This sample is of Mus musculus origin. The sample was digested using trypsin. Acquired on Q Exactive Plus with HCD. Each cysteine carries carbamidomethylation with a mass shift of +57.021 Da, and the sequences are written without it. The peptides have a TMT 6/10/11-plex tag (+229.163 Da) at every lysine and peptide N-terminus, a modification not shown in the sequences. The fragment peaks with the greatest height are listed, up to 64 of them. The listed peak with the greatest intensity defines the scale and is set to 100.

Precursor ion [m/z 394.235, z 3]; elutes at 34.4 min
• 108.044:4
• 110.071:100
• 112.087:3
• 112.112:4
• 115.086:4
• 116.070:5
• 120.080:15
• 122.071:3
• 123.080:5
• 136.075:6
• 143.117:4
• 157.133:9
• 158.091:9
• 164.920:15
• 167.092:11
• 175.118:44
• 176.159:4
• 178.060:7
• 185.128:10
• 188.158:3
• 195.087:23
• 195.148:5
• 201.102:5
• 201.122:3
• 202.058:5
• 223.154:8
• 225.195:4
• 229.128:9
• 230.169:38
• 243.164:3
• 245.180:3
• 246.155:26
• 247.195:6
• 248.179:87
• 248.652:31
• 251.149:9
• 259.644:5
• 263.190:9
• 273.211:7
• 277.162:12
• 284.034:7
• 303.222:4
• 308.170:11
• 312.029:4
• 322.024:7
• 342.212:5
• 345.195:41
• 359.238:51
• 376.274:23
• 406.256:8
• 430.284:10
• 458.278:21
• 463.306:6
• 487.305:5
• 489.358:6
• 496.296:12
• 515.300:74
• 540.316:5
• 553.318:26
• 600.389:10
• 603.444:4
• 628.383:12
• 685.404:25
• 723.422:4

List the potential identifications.
#1 DLGLGHLAR, 0.90

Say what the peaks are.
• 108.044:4 [n/a]
• 110.071:100 [imm(H)]
• 112.087:3 [imm(R-NH3)]
• 112.112:4 [n/a]
• 115.086:4 [n/a]
• 116.070:5 [n/a]
• 120.080:15 [n/a]
• 122.071:3 [n/a]
• 123.080:5 [n/a]
• 136.075:6 [n/a]
• 143.117:4 [n/a]
• 157.133:9 [int LA-CO]
• 158.091:9 [y1-NH3]
• 164.920:15 [n/a]
• 167.092:11 [int GH-CO]
• 175.118:44 [y1]
• 176.159:4 [n/a]
• 178.060:7 [n/a]
• 185.128:10 [int LA]
• 188.158:3 [n/a]
• 195.087:23 [int GH]
• 195.148:5 [n/a]
• 201.102:5 [n/a]
• 201.122:3 [n/a]
• 202.058:5 [n/a]
• 223.154:8 [int HL-CO]
• 225.195:4 [n/a]
• 229.128:9 [y2-NH3]
• 230.169:38 [intact tag]
• 243.164:3 [n/a]
• 245.180:3 [n/a]
• 246.155:26 [y2]
• 247.195:6 [n/a]
• 248.179:87 [n/a]
• 248.652:31 [y4^2]
• 251.149:9 [int HL]
• 259.644:5 [n/a]
• 263.190:9 [n/a]
• 273.211:7 [n/a]
• 277.162:12 [y5^2]
• 284.034:7 [n/a]
• 303.222:4 [n/a]
• 308.170:11 [int LGH]
• 312.029:4 [n/a]
• 322.024:7 [n/a]
• 342.212:5 [y3-NH3]
• 345.195:41 [b1]
• 359.238:51 [y3]
• 376.274:23 [n/a]
• 406.256:8 [n/a]
• 430.284:10 [a2]
• 458.278:21 [b2]
• 463.306:6 [n/a]
• 487.305:5 [a3]
• 489.358:6 [n/a]
• 496.296:12 [y4]
• 515.300:74 [b3]
• 540.316:5 [n/a]
• 553.318:26 [y5]
• 600.389:10 [a4]
• 603.444:4 [n/a]
• 628.383:12 [b4]
• 685.404:25 [b5]
• 723.422:4 [y7]

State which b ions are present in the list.
b1, b2, b3, b4 and b5.

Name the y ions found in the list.
y1, y2, y3, y4, y5 and y7.

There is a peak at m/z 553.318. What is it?
m/z 553.318 is identified as y5, representing the last 5 residues (GHLAR), charge 1+.

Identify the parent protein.
RRP12-like protein (Rrp12, Q6P5B0), residues 408 to 416.